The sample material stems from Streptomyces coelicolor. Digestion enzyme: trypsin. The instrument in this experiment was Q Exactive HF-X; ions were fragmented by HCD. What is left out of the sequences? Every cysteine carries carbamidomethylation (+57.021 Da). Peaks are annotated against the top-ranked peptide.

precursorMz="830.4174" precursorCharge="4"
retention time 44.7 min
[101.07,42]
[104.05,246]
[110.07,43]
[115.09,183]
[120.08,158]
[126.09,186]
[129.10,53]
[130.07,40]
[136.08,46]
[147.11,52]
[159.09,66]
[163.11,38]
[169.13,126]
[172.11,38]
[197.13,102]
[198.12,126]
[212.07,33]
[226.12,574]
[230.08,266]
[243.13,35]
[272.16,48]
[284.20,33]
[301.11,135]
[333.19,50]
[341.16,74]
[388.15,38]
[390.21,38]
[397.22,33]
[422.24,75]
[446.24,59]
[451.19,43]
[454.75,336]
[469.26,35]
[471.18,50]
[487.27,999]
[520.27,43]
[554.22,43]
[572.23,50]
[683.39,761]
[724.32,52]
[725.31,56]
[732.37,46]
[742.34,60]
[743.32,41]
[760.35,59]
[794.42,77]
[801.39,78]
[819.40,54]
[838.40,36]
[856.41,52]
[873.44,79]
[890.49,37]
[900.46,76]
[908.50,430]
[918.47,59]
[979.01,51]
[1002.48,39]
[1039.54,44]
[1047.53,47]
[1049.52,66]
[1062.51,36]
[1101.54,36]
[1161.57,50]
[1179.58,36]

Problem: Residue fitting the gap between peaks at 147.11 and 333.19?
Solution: That is a gap of 186.08, so it matches tryptophan (W) (residue mass 186.08).

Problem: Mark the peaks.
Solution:
y1 147.11
y2 333.19
y3 390.21
y4 487.27
y6 683.39
y8 908.50
y8++ 454.75
y9 1039.54
y9++ 520.27
y18++ 979.01
b2 230.08
b3 301.11
b4 388.15
b7 760.35
b9 1002.48
b10 1101.54
b15++ 838.40
y1-H2O 129.10
y4-H2O 469.26
y7-NH3 794.42
y8-NH3++ 446.24
b2-H2O 212.07
b6-H2O 572.23
b7-H2O 742.34
b7-NH3 743.32
b8-NH3 856.41
internal-PV-CO 169.13
internal-PV 197.13
internal-PQ-CO 198.12
internal-PQ 226.12
internal-LE 243.13
internal-TK(+42.01) 272.16
internal-K(+42.01)L 284.20
internal-PGW 341.16
internal-PQPV 422.24
internal-PTDH 451.19
imm Q 101.07
imm M 104.05
imm H 110.07
imm F 120.08
imm K(ac)-NH3 126.09
imm W 159.09

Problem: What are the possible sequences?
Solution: DNASTTK(+42.01)LEVNFPTDHPLASVMPQPVPGWK
Confidence in the match: 99%
Lower-ranked matches: none found

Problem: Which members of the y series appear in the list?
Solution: y1, y2, y3, y4, y6, y8, y9 and y18.

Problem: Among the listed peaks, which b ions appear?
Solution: b2, b3, b4, b7, b9, b10 and b15.

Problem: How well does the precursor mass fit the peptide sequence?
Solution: With a calculated m/z of 830.4170, the error comes to +0.4 ppm.

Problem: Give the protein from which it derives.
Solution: Conserved hypothetical membrane protein (SCO3967, Q93J39), residues 53 to 82.